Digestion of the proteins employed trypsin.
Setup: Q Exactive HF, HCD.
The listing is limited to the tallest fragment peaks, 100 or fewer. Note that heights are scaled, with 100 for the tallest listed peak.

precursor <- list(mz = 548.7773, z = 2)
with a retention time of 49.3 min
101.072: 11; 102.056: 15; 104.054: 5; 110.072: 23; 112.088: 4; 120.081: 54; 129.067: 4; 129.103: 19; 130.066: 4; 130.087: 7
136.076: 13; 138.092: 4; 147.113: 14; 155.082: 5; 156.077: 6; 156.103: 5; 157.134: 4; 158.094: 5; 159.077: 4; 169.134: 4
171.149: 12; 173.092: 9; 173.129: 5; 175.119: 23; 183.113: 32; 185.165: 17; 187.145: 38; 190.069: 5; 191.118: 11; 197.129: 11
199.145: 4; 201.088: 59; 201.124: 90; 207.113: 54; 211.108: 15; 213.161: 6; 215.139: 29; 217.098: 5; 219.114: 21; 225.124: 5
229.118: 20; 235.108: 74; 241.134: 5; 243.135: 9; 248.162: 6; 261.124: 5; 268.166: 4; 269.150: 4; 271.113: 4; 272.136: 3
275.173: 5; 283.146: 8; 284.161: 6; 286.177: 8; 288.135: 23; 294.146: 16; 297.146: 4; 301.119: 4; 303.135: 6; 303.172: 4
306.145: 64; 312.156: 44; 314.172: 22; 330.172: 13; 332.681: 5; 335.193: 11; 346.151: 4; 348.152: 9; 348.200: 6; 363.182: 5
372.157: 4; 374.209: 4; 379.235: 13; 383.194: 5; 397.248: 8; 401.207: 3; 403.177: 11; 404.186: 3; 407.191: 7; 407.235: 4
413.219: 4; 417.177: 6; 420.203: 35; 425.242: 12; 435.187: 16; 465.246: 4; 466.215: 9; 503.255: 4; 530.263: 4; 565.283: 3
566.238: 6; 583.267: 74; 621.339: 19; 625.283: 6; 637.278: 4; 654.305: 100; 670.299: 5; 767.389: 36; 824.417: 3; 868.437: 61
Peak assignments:
102.056 → a1+
104.054 → imm M
112.088 → imm R-NH3
136.076 → imm Y
158.094 → y1-NH3+
175.119 → y1+
201.124 → a2+
211.108 → b2-H2O+
229.118 → b2+
268.166 → internal TLA-H2O
286.177 → internal TLA
312.156 → b3-H2O+
363.182 → y3+
403.177 → y4-NH3+
420.203 → y4+
425.242 → b4-H2O+
566.238 → y5-NH3+
583.267 → y5+
637.278 → y6-NH3+
654.305 → y6+
767.389 → y7+
868.437 → y8+
Peptide call: EVTLAYGGMR (prob. 0.99)
Mods: none | Precursor error: +1.6 ppm | Matched intensity: 38% | Bonds covered: 7 of 9 | Observed mass: 1095.540 Da | Order not shown by the fragments: E1-V2, G8-M9